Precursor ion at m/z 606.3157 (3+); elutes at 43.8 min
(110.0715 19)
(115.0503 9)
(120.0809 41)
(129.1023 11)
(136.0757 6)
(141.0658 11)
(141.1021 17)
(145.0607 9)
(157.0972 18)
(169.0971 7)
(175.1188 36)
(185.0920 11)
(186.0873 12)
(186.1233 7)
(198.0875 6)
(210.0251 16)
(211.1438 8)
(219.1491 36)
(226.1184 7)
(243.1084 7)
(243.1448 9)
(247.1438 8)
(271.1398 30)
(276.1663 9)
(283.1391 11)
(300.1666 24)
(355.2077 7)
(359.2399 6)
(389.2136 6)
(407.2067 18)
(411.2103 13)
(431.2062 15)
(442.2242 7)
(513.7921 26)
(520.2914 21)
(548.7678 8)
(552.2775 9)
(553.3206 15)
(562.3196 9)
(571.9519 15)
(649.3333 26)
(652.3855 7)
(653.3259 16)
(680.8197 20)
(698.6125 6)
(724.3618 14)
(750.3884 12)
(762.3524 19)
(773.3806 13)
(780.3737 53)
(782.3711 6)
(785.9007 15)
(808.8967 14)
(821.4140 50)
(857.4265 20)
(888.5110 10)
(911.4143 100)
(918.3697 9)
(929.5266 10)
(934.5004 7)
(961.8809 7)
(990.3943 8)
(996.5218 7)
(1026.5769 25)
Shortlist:
1. FVK[GG]QHELPATYVDR	firm
Molecular formula: C82H125N23O24
Monoisotopic mass: 1815.9268 Da
Explained intensity: 30%
Backbone bonds with an ion: 8 of 13
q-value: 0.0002
From protein: Sirtuin 2 (Silent mating type information regulation homolog) 2 ( cerevisiae) (A0A0F7SG63)
Protein positions: 527-540
Peak identities: 175.12 -> y1+, 389.21 -> y3+, 552.28 -> y4+, 653.33 -> y5+, 724.36 -> y6+, 821.41 -> y7+, 411.21 -> y7++, 934.50 -> y8+, 785.90 -> y12++, 247.14 -> b2+, 442.22 -> b6++, 996.52 -> b7+, 300.17 -> b4-H2O++, 219.15 -> a2+, 110.07 -> imm H, 120.08 -> imm F, 136.08 -> imm Y

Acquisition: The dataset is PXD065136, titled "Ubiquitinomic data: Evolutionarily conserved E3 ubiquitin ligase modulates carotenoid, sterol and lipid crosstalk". Origin (species): Phaffia rhodozyma. Enzymatic digestion was performed using trypsin. Tandem mass spectra were obtained on Q Exactive HF-X by means of HCD fragmentation.